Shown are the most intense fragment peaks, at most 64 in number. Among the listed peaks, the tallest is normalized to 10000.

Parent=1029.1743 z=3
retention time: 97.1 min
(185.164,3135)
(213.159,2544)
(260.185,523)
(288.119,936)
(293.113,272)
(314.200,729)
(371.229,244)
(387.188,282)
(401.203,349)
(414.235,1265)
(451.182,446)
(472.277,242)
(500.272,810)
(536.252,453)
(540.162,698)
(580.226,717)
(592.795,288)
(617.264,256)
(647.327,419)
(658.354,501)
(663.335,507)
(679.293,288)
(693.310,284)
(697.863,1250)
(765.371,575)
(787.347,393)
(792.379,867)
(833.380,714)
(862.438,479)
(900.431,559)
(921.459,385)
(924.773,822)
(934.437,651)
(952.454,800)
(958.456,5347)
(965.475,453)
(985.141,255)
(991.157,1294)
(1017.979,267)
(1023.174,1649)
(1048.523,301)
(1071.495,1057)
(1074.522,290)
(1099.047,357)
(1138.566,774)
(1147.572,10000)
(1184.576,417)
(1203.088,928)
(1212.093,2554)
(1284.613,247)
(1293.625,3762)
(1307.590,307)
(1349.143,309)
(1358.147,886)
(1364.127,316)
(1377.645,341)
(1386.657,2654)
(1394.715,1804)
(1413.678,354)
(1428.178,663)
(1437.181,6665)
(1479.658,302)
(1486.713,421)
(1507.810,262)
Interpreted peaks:
647.327 → y5
934.437 → y8 +TAD
1071.495 → y9 +H
536.252 → y9++
1184.576 → y10 +I
592.795 → y10++
1394.715 → y12 +PI
697.863 → y12++
1507.810 → y13 +L
1048.523 → y18++
1099.047 → y19++ +T
1147.572 → y20++ +P
1212.093 → y21++ +E
1293.625 → y22++ +Y
1358.147 → y23++ +E
1386.657 → y24++ +G
924.773 → y24+++
1437.181 → y25++ +T
958.456 → y25+++
1486.713 → y26++ +V
213.159 → b2 +IV
371.229 → b4 +TG
500.272 → b5 +E
663.335 → b6 +Y
792.379 → b7 +E
1284.613 → b23++
1349.143 → b24++ +E
1138.566 → y20-H2O++
1203.088 → y21-H2O++
1377.645 → y24-H2O++
1428.178 → y25-H2O++
185.164 → a2
472.277 → a5
1023.174 → prec-H2O+++
288.119 → int. TGE
293.113 → int. EY
387.188 → int. VTGE
451.182 → int. TGEY
Best hit: IVTGEYEPTDEESKLPIIHTADEEELK (prob. 0.99)
Share of listed intensity explained: 81%; Bonds covered: 17 of 26; Neutral mass: 3084.501 Da; Residues whose order the peaks leave open: D10-K14, P16-I17, T20-D22, E25-K27

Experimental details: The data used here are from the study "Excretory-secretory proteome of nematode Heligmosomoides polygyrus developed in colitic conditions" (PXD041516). organism=Heligmosomoides polygyrus bakeri. The study compares the excretory-secretory proteins of Heligmosomoides polygyrus bakeri fourth-stage larvae, males and females, that developed in mice with dextran sulphate sodium-induced colitis or in untreated control mice. Larvae were collected six days after infection, cultured by sex, and their secreted proteins identified by LC-MS/MS. Sample conditions: material: excretory-secretory products; time: L4 stage (6 days post infection). Protein digestion was performed with trypsin. The mass spectrometer was LTQ Orbitrap Elite.